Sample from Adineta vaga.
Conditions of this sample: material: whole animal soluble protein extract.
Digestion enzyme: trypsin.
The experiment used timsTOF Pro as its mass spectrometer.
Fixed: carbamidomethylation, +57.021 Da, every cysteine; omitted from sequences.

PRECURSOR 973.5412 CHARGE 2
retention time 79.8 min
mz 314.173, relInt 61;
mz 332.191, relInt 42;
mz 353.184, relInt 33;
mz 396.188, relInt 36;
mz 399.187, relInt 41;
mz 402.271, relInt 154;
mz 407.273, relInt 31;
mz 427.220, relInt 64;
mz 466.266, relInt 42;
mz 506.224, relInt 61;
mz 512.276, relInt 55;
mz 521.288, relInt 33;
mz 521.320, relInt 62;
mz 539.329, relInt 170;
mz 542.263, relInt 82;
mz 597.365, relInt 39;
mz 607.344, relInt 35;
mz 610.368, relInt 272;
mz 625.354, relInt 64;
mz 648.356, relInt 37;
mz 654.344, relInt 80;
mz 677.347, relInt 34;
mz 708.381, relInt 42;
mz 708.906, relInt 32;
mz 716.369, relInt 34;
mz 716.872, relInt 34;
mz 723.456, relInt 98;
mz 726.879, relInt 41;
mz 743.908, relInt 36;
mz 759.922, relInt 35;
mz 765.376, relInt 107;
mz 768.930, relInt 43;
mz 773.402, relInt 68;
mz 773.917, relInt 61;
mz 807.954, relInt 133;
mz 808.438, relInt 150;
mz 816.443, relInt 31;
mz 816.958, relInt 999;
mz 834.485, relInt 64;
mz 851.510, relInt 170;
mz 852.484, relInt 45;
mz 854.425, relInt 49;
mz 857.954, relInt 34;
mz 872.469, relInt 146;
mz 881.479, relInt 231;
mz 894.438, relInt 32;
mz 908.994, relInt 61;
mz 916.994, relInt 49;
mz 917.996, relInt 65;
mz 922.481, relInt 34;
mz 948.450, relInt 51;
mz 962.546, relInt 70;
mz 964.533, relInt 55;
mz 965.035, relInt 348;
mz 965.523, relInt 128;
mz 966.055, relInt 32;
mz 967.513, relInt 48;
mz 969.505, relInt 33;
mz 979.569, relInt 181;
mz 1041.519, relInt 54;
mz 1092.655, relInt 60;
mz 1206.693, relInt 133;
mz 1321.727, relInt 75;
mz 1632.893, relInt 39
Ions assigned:
| m/z | ion |
|---|---|
| 402.271 | y4 |
| 539.329 | y5 +H |
| 610.368 | y6 +A |
| 723.456 | y7 +I |
| 851.510 | y8 +Q |
| 979.569 | y9 +Q |
| 1092.655 | y10 +L |
| 1206.693 | y11 +N |
| 1321.727 | y12 +D |
| 1632.893 | y15 +PTL |
| 816.958 | y15++ |
| 881.479 | y16++ +E |
| 916.994 | y17++ +A |
| 314.173 | b3 +LAE |
| 512.276 | b5 +PT |
| 625.354 | b6 +L |
| 854.425 | b8 +DN |
| 967.513 | b9 +L |
| 808.438 | b15++ |
| 834.485 | y8-NH3 |
| 962.546 | y9-NH3 |
| 708.906 | y13-H2O++ |
| 759.922 | y14-NH3++ |
| 807.954 | y15-H2O++ |
| 872.469 | y16-H2O++ |
| 607.344 | b6-H2O |
| 597.365 | a6 |
| 964.533 | precursor-H2O++ |
| 965.035 | precursor-NH3++ |
| 399.187 | int AEPT |
| 427.220 | int PTLD |
| 654.344 | int PTLDNL |
Match: LAEPTLDNLQQIAHALAK (confidence 0.99)
PTMs: none
Elemental formula: C86H144N24O27
Theoretical neutral mass: 1945.0633 Da
Precursor error: +2.3 ppm
Matched intensity: 73%
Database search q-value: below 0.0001
Observed mass: 1945.068 Da
Order not shown by the fragments: P4-T5, L16-K18